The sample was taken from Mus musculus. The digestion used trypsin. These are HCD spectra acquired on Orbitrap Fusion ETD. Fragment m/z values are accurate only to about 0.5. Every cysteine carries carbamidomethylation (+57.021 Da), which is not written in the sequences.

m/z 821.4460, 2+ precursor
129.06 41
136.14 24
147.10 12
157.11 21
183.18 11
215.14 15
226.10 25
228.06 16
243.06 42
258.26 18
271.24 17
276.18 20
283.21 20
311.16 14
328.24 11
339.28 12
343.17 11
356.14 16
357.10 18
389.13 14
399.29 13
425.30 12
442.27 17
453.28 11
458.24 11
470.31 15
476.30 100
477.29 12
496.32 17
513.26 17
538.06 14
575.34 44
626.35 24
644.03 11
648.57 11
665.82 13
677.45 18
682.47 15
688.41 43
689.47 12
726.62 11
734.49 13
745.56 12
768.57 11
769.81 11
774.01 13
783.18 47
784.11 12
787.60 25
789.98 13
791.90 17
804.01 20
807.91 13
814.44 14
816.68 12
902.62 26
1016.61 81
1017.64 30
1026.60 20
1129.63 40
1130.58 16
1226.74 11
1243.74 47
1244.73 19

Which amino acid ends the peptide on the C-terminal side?
Lysine [K].

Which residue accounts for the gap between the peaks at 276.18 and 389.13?
Between the peaks lies a gap of 112.95, matching leucine or isoleucine (L/I), for which the residue mass is 113.08.

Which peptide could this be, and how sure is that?
  (carb)-LNQNLNDVLVSLEK (confidence 0.90)

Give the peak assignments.
a1	129.06
y1	147.10
b1	157.11
a2	243.06
b2	271.24
y2	276.18
y3	389.13
b3	399.29
y4-H2O	458.24
y4	476.30
y4 isotope	477.29
b4-NH3	496.32
b4	513.26
y5	575.34
b5	626.35
y6	688.41
y6 isotope	689.47
y7	787.60
y8	902.62
y9	1016.61
y9 isotope	1017.64
y10	1129.63
y10 isotope	1130.58
y11-NH3	1226.74
y11	1243.74
y11 isotope	1244.73

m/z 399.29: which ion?
The ion at m/z 399.29 is b3, corresponding to the first 3 residues (LNQ), charge 1+.